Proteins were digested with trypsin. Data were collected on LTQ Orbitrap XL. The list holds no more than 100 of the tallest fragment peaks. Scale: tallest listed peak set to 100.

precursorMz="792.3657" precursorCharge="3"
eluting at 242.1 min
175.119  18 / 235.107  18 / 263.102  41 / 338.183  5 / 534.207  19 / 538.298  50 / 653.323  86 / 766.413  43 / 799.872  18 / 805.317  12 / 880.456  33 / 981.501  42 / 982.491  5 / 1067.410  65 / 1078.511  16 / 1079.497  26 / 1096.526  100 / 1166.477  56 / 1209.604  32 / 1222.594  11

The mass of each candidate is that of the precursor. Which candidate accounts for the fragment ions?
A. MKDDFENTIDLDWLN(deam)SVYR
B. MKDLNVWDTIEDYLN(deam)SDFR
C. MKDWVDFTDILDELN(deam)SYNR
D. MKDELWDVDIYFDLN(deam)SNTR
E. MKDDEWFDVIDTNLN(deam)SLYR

Candidate E. Matched b and y fragment ions: 2 for A, 1 for B, 1 for C, 1 for D and 13 for E.

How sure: 99%
Matched peaks: {"y9": 1096.526, "y5": 653.323, "b8": 1067.410, "b9": 1166.477, "y4": 538.298, "y6": 766.413, "y8": 981.501, "int(FD)": 263.102, "y7": 880.456, "y10": 1209.604, "y9-NH3": 1079.497, "b8^2+": 534.207, "int(FD-CO)": 235.107, "y1": 175.119, "y9-H2O": 1078.511, "b6": 805.317, "y2": 338.183}